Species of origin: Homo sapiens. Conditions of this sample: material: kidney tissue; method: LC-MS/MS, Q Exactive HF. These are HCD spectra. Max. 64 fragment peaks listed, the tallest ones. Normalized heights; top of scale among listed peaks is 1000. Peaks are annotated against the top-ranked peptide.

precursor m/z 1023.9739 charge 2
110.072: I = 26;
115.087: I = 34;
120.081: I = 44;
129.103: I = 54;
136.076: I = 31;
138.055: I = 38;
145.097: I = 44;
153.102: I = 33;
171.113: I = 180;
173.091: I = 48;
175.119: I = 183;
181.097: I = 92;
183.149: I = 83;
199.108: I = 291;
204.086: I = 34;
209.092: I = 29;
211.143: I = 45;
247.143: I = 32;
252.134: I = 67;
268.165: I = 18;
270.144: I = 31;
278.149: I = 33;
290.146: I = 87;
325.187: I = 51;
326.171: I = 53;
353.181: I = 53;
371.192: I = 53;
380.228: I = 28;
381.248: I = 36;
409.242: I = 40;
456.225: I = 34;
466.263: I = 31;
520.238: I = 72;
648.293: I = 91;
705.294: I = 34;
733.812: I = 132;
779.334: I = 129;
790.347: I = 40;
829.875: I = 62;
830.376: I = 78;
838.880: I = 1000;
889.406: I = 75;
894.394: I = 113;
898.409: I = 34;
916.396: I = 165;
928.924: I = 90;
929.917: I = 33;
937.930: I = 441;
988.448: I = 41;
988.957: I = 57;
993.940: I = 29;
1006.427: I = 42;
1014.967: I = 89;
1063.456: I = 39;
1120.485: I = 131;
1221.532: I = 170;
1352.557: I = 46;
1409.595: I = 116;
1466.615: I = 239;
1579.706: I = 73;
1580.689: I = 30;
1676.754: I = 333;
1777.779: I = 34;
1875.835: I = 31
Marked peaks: 175.119 y1; 290.146 y2; 520.238 y4; 648.293 y5; 779.334 y6; 916.396 y7; 1063.456 y8; 1120.485 y9; 1221.532 y10; 1352.557 y11; 1409.595 y12; 705.294 y12++; 1466.615 y13; 733.812 y13++; 1579.706 y14; 790.347 y14++; 1676.754 y15; 838.880 y15++; 1777.779 y16; 889.406 y16++; 937.930 y17++; 988.448 y18++; 173.091 b2; 270.144 b3; 371.192 b4; 829.875 y15-H2O++; 830.376 y15-NH3++; 928.924 y17-H2O++; 252.134 b3-H2O; 353.181 b4-H2O; 145.097 a2; 1014.967 precursor-H2O++; 171.113 int(LG); 181.097 int(TP-H2O); 183.149 int(PL-CO); 199.108 int(TP); 211.143 int(PL); 268.165 int(PLG); 325.187 int(PLGG); 409.242 int(PTPL); 456.225 int(PLGGM); 466.263 int(PTPLG); 110.072 imm H; 120.081 imm F; 988.957 y18++ M+1
Best candidate: ATPTPLGGMTGFHMQTEDR (confident, 99%)
PTMs: none; Elemental formula: C86H135N25O29S2; Monoisotopic mass: 2045.9299 Da; Bond coverage: 17 of 18; Species: Homo sapiens; Measured neutral mass: 2045.933 Da